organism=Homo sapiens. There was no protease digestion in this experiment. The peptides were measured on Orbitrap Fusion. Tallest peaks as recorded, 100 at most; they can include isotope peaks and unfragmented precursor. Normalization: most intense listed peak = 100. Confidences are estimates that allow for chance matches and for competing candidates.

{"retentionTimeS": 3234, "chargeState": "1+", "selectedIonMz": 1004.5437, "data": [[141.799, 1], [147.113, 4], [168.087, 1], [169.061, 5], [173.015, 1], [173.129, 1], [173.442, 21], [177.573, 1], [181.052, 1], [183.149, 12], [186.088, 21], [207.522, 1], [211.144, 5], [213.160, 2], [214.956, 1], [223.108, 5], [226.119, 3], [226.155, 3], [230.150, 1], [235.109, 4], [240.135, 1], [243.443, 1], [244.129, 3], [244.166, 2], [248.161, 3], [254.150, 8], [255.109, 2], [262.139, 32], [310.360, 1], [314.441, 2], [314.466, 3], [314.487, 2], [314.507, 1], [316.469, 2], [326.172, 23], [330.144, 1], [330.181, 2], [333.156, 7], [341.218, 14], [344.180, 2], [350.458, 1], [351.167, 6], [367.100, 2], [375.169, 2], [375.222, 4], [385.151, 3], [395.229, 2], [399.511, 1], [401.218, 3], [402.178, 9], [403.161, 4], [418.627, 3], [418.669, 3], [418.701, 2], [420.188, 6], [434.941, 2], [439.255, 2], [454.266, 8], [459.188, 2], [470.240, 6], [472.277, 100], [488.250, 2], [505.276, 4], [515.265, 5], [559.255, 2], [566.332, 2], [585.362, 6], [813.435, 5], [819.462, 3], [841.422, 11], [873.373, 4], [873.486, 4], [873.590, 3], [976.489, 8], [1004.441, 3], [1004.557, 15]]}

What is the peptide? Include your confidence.
GQFSLPIDK 99%

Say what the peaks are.
147.113: y1; 262.139: y2; 375.222: y3; 472.277: y4; 585.362: y5; 819.462: y7; 186.088: b2; 333.156: b3; 420.188: b4; 244.129: y2-H2O; 454.266: y4-H2O; 402.178: b4-H2O; 403.161: b4-NH3; 515.265: b5-H2O; 183.149: int(LP-CO); 211.144: int(LP); 235.109: int(FS); 326.172: int(PID); 439.255: int(LPID)

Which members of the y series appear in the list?
y1, y2, y3, y4, y5 and y7.